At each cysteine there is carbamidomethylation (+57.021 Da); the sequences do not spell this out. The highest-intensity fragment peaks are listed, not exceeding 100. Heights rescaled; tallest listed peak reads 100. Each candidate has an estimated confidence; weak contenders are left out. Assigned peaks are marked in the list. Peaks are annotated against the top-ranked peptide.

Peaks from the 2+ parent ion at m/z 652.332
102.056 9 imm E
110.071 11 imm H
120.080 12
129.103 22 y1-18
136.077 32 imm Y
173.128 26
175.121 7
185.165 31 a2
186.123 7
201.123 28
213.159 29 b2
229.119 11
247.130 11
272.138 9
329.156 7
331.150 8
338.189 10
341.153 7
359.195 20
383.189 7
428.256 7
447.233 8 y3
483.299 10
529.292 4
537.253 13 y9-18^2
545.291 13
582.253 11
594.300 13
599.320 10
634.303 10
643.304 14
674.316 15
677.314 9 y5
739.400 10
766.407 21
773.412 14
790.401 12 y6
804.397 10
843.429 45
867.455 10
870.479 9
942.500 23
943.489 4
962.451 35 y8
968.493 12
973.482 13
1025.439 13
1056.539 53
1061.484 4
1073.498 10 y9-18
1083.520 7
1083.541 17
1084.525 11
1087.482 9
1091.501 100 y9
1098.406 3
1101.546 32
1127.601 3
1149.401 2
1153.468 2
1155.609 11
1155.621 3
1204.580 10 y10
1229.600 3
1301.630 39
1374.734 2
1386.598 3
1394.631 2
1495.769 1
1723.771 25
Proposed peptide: VIEGDLTEHYK - high
Intensity explained: 32% | Bonds covered: 6 of 10 | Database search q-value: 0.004 | Protein's organism: Cucumis melo | Precursor neutral mass: 1302.649 Da

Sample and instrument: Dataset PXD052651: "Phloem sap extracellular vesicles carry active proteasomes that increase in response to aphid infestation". Source species: Cucumis melo var. momordica. The sample: material: phloem sap extracellular vesicles. The proteins were cleaved with trypsin. MS/MS acquired on TripleTOF 5600.